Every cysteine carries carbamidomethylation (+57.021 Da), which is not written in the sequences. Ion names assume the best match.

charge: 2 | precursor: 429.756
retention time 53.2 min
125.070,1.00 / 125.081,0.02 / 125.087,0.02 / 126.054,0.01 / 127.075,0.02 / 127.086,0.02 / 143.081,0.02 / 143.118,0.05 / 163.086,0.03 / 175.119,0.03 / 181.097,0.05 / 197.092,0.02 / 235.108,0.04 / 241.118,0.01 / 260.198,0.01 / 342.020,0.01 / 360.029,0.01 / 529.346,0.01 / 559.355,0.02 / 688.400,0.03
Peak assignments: y_1 at 175.119; y_5 at 559.355; y_6 at 688.400; a_2 at 143.118
Best match: GIEATVIR [90%]
PTMs: none
Chemical formula: C37H67N11O12
Matched intensity: 8%
Organism: Mycobacterium tuberculosis
Observed mass: 857.497 Da
Order not fixed by the main ion series: G1-I2, A4-I7

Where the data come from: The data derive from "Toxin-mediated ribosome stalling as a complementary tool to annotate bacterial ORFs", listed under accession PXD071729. The sample derives from Mycobacterium tuberculosis H37Rv. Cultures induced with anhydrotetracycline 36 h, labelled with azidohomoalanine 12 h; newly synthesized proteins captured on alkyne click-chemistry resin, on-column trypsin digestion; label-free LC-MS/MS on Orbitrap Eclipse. Cleaved with trypsin. Data acquired on Orbitrap Eclipse.